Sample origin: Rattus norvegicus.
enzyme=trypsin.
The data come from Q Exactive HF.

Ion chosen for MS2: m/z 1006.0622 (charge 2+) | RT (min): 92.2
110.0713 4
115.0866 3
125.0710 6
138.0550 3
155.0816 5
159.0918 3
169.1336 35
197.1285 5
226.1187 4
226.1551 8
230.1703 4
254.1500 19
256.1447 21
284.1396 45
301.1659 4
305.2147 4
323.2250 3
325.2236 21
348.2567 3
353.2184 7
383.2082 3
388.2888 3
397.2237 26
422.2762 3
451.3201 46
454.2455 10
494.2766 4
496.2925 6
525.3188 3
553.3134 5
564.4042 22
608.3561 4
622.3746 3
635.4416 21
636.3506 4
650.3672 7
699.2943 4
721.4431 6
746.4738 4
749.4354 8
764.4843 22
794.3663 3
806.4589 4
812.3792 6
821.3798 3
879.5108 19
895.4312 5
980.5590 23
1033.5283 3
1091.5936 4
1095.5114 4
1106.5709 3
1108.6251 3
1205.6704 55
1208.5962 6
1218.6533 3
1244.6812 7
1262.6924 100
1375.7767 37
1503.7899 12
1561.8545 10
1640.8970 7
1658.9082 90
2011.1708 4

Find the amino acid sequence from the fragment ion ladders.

Precursor m/z = 1006.0622, charge = 2+, neutral mass = 2010.110 Da.

From a start of water plus a proton (19.018), the y ions read from the C-terminal end:
y1 451.3201: +432.3023 = K(+304.21)
y2 564.4042: +113.0841 = L/I
y3 635.4416: +71.0374 = A
y4 764.4843: +129.0427 = E
y5 879.5108: +115.0265 = D
y6 980.5590: +101.0482 = T
y7 1108.6251: +128.0661 = Q
y8 1205.6704: +97.0453 = P
y9 1262.6924: +57.0220 = G
y10 1375.7767: +113.0843 = L/I
y11 1561.8545: +186.0778 = W
y12 1658.9082: +97.0537 = P
Step from the final y ion to the whole peptide (MH+): 352.21 = an open gap

The b ions, taken from the N-terminus, build up from a proton (1.007):
b ion 254.1500: +253.1427 = a gap consistent with P + R
b ion 353.2184: +99.0684 = V
b ion 636.3506: +283.1322 = a gap consistent with P + W
b ion 749.4354: +113.0848 = L/I
b ion 806.4589: +57.0235 = G

These singly charged ions give only part of the sequence: [253.1427]VPWLGPQTDEALK(+304.21). Any L could be I.

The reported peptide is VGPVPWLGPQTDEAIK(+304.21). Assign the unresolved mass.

253.1427 = VGP (calculated 253.143)
Peptide mass: 2010.111 Da (calculated).

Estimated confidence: confident
Labelled peaks: GP internal (155.0816) | imm W (159.0918) | PV-CO internal (169.1336) | PV internal (197.1285) | PQ internal (226.1187) | a(3) (226.1551) | b(3) (254.1500) | PW-CO internal (256.1447) | PW internal (284.1396) | intact tag (305.2147) | a(4) (325.2236) | b(4) (353.2184) | VPW internal (383.2082) | PWL internal (397.2237) | y(1) (451.3201) | PWLG internal (454.2455) | VPWL internal (496.2925) | y(2) (564.4042) | a(6) (608.3561) | y(3) (635.4416) | b(6) (636.3506) | PVPWLG internal (650.3672) | a(7) (721.4431) | y(4)-H2O (746.4738) | b(7) (749.4354) | y(4) (764.4843) | b(8) (806.4589) | y(5) (879.5108) | y(6) (980.5590) | y(7)-NH3 (1091.5936) | y(7) (1108.6251) | y(8) (1205.6704) | y(9)-H2O (1244.6812) | y(9) (1262.6924) | y(10) (1375.7767) | y(11) (1561.8545) | y(12)-H2O (1640.8970) | y(12) (1658.9082)